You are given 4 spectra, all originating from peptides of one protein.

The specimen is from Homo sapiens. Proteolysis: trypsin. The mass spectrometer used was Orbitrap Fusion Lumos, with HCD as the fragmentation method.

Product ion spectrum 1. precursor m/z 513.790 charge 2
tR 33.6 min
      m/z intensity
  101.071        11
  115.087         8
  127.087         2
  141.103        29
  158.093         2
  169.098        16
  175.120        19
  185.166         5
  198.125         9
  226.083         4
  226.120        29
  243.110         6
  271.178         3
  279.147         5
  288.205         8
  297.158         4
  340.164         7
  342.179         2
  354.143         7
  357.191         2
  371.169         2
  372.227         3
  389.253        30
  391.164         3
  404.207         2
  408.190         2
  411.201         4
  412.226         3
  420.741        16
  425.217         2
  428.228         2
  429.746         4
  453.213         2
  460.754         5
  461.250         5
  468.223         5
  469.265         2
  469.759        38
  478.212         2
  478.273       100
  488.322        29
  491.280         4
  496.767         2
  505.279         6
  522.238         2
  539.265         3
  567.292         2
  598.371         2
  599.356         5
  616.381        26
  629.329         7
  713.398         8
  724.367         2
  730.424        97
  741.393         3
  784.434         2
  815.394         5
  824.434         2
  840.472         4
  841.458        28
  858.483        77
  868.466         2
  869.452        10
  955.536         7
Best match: APQNQVTLR (0.99)
Marked peaks: 101.071 (imm(Q)); 141.103 (a2); 158.093 (y1-NH3); 169.098 (b2); 175.120 (y1); 198.125 (internal PQ-CO); 226.120 (internal PQ); 243.110 (internal QN); 271.178 (y2-NH3); 279.147 (b3-H2O); 288.205 (y2); 297.158 (b3); 340.164 (internal PQN); 342.179 (internal NQV); 371.169 (internal QNQ); 372.227 (y3-NH3); 389.253 (y3); 411.201 (b4); 420.741 (y7-H2O++); 429.746 (y7++); 468.223 (internal PQNQ); 469.265 (y8-H2O++); 469.759 (y8-NH3++); 478.273 (y8++); 488.322 (y4); 505.279 (p-NH3++); 522.238 (b5-NH3); 539.265 (b5); 567.292 (internal PQNQV); 598.371 (y5-H2O); 599.356 (y5-NH3); 616.381 (y5); 713.398 (y6-NH3); 730.424 (y6); 840.472 (y7-H2O); 841.458 (y7-NH3); 858.483 (y7); 955.536 (y8)

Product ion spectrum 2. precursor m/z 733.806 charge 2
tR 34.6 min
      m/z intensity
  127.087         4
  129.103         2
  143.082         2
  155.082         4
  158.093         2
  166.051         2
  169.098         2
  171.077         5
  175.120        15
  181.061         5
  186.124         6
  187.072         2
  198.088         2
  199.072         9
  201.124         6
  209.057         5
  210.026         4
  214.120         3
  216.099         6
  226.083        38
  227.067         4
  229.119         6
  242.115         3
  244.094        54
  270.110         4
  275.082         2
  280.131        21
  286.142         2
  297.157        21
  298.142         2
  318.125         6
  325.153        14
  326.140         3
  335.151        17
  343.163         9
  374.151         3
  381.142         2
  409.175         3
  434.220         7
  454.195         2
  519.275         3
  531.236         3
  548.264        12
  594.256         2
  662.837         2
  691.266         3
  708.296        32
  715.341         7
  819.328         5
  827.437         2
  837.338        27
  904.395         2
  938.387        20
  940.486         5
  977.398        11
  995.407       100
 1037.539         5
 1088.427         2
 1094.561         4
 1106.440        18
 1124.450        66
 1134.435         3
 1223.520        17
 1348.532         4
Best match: ENVEGTEC[+57.0215]NVC[+57.0215]R (0.99)
Marked peaks: 158.093 (y1-NH3); 175.120 (y1); 186.124 (internal NV-CO); 187.072 (internal EG); 201.124 (internal VE-CO); 214.120 (internal NV); 216.099 (a2); 226.083 (b2-H2O); 227.067 (b2-NH3); 229.119 (internal VE); 244.094 (b2); 275.082 (internal C[+57.0215]N); 286.142 (internal VEG); 318.125 (y2-NH3); 325.153 (b3-H2O); 326.140 (b3-NH3); 335.151 (y2); 343.163 (b3); 374.151 (internal C[+57.0215]NV); 434.220 (y3); 454.195 (b4-H2O); 531.236 (y4-NH3); 548.264 (y4); 691.266 (y5-NH3); 708.296 (y5); 819.328 (y6-H2O); 837.338 (y6); 938.387 (y7); 977.398 (y8-H2O); 995.407 (y8); 1106.440 (y9-H2O); 1124.450 (y9); 1223.520 (y10)

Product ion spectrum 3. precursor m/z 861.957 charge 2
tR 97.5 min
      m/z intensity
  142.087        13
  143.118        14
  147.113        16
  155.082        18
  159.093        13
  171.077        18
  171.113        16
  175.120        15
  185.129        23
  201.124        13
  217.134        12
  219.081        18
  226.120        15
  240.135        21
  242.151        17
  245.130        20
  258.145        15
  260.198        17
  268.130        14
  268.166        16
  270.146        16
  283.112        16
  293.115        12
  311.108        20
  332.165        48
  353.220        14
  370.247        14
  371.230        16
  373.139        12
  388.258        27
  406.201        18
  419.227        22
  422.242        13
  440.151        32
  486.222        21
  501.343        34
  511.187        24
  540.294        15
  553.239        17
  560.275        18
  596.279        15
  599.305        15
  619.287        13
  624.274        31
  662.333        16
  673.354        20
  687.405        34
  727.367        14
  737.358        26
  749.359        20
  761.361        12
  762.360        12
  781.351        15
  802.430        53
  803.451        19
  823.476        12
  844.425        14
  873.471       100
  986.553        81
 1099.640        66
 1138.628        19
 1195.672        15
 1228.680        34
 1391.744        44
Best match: IAM[+15.9949]YELLADADIQLK (0.99)
Marked peaks: 147.113 (y1); 185.129 (b2); 219.081 (internal AM[+15.9949]); 242.151 (internal IQ); 260.198 (y2); 268.166 (b3-CH4SO); 283.112 (internal M[+15.9949]Y-CO); 293.115 (internal YE); 311.108 (internal M[+15.9949]Y); 332.165 (b3); 370.247 (y3-H2O); 371.230 (y3-NH3); 373.139 (internal ADAD); 388.258 (y3); 406.201 (internal YEL); 440.151 (internal M[+15.9949]YE); 501.343 (y4); 511.187 (internal AM[+15.9949]YE); 553.239 (internal M[+15.9949]YEL); 560.275 (b5-CH4SO); 596.279 (a5); 624.274 (b5); 673.354 (b6-CH4SO); 687.405 (y6); 737.358 (b6); 802.430 (y7); 873.471 (y8); 986.553 (y9); 1099.640 (y10); 1228.680 (y11); 1391.744 (y12)

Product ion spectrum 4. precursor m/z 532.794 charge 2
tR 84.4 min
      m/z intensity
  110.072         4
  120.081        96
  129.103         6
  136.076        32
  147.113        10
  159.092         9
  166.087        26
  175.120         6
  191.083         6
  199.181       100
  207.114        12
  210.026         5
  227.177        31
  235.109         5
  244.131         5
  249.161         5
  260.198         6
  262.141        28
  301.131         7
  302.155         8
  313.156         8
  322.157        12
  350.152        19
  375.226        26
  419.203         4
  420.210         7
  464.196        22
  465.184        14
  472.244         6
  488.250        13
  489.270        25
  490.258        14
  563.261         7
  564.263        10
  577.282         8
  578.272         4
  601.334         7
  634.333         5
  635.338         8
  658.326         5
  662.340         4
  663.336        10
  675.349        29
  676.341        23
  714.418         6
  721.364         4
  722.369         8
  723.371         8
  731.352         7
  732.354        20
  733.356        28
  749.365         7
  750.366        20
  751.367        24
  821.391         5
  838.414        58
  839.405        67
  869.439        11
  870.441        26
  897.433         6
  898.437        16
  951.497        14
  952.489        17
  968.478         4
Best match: LLYWNLDK (0.99)
Marked peaks: 129.103 (y1-H2O); 136.076 (imm(Y)); 147.113 (y1); 159.092 (imm(W)); 199.181 (a2); 227.177 (b2); 244.131 (y2-H2O); 262.141 (y2); 375.226 (y3); 464.196 (internal YWN); 472.244 (y4-NH3); 489.270 (y4); 577.282 (internal LYWN); 658.326 (y5-NH3); 675.349 (y5); 821.391 (y6-NH3); 838.414 (y6); 951.497 (y7)

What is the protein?
Laminin subunit alpha-3 (LAMA3, Q16787).